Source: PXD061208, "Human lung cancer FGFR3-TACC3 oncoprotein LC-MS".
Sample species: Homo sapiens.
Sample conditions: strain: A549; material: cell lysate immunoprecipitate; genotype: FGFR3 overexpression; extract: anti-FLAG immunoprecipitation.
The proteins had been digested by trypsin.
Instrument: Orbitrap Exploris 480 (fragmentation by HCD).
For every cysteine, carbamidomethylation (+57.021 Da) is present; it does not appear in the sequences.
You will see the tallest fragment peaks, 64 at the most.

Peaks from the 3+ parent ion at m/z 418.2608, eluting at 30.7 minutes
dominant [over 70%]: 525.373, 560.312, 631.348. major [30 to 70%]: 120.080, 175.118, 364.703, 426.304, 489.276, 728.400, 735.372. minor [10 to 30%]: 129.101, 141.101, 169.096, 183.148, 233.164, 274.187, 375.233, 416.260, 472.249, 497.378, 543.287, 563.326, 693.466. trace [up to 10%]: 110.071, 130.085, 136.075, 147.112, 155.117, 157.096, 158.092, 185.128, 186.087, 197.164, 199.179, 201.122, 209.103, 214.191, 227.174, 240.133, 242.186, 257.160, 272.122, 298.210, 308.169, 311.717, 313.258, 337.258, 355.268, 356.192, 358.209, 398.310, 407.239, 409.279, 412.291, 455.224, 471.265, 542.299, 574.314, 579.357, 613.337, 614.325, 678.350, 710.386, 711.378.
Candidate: KLLAVPAANTVR
Posterior probability: 99%
Mods: none; Theoretical neutral mass: 1251.7663 Da; Mass error: -4.6 ppm; Matched intensity: 75%; Backbone bonds with an ion: 10 of 11; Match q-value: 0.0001; Protein: Fibroblast growth factor receptor 3 (FGFR3, P22607); Protein positions: 162-173; Order taken from the database: K1-L2
Fragment ions: 141.101 [PA-28 internal]; 158.092 [y1-17]; 169.096 [PA internal]; 175.118 [y1]; 185.128 [LA internal]; 186.087 [AN internal]; 199.179 [LL-28 internal]; 201.122 [TV internal]; 214.191 [a2]; 227.174 [LL internal]; 240.133 [PAA internal]; 242.186 [b2]; 257.160 [y2-17]; 274.187 [y2]; 298.210 [LLA internal]; 311.717 [b6^2]; 337.258 [b3-18]; 355.268 [b3]; 356.192 [y7-17^2]; 358.209 [y3-17]; 364.703 [y7^2]; 375.233 [y3]; 398.310 [a4]; 409.279 [b4-17]; 426.304 [b4]; 455.224 [PAANT internal]; 471.265 [y4-18]; 472.249 [y4-17]; 489.276 [y4]; 497.378 [a5]; 525.373 [b5]; 542.299 [y5-18]; 543.287 [y5-17]; 560.312 [y5]; 613.337 [y6-18]; 614.325 [y6-17]; 631.348 [y6]; 693.466 [b7]; 710.386 [y7-18]; 711.378 [y7-17]; 728.400 [y7]
Probably co-isolated: VGDFGLAR, charge 2, m/z 417.72; its peaks: 157.096 [b2]; 272.122 [b3]; 416.260 [y4]; 563.326 [y5]; 678.350 [y6]; 735.372 [y7]